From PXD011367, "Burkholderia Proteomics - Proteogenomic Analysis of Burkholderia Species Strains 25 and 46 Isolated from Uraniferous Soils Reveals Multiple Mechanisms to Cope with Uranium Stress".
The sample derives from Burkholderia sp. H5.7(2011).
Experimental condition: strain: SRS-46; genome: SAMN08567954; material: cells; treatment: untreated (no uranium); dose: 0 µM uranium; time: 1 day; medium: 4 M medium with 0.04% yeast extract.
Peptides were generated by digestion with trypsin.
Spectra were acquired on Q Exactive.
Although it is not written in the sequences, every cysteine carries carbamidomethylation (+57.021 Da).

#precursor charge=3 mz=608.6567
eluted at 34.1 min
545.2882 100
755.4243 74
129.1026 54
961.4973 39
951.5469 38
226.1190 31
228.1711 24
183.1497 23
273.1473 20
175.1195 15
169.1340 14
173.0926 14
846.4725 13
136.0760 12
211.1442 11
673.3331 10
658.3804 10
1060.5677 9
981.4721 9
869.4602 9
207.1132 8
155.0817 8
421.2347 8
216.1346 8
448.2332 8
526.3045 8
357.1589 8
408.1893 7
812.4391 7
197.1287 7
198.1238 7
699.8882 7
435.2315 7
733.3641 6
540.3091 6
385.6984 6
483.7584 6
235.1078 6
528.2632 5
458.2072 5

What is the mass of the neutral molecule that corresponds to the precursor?
Taking the proton mass 1.00728 off the m/z and then multiplying by 3 gives 1822.948 Da.

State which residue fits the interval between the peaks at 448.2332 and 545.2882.
Observed difference: 97.0550. Matching residue: proline (P). Residue mass: 97.0528.

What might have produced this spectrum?
EAPQMTSKPVPIPAMAR
Confidence in the match: high, 99%

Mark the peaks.
y5 (545.29), y7 (755.42), y9 (951.55), PQ internal (226.12), PI-CO internal (183.15), y5^2+ (273.15), y1 (175.12), PV-CO internal (169.13), a2 (173.09), PI internal (211.14), PQMTSK internal (673.33), SK internal (216.13), y4 (448.23), PQM internal (357.16), b4-H2O (408.19), y15^2+ (812.44), PV internal (197.13), PQ-CO internal (198.12), y13^2+ (699.89), y5-NH3 (528.26), PQMT internal (458.21)

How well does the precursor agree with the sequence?
The error is +2.7 ppm relative to the theoretical m/z of 608.6551.

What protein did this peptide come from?
Uncharacterized protein (C5615_17885, A0A2S8IQJ2, Burkholderia cepacia), residues 542 to 558.